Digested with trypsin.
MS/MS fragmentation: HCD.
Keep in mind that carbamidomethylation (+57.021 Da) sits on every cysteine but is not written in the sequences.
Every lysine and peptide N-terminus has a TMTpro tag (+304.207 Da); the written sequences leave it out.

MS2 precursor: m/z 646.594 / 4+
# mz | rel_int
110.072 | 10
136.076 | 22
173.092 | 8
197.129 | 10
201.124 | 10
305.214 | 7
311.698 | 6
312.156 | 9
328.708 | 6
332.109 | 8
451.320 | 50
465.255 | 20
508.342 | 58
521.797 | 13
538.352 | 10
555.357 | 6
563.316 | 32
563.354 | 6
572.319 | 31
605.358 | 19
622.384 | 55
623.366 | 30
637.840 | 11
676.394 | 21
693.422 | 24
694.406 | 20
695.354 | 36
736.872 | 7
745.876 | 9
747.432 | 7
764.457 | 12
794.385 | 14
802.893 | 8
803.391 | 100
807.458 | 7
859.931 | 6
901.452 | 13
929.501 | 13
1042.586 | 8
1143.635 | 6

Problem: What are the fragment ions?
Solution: b12²⁺ = 803.391, y2 = 508.342, y3 = 622.384, y1 = 451.320, b10²⁺ = 695.354, b8-H2O²⁺ = 563.316, b8²⁺ = 572.319, y4 = 693.422, y4-NH3 = 676.394, b6²⁺ = 465.255, y3-NH3 = 605.358, b12-H2O²⁺ = 794.385, b7²⁺ = 521.797, b14-H2O²⁺ = 901.452, b6 = 929.501, y5 = 764.457, b9²⁺ = 637.840, H immonium = 110.072, b11²⁺ = 745.876, int. TA = 173.092, b7 = 1042.586, int. DTD = 332.109, b11-H2O²⁺ = 736.872, y5-NH3 = 747.432, whole tag = 305.214, b13²⁺ = 859.931, b2 = 555.357, y3²⁺ = 311.698, b3²⁺ = 328.708, b8 = 1143.635

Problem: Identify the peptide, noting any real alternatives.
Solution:
1. LHTTGDLTMDTDLTAANGK 0.99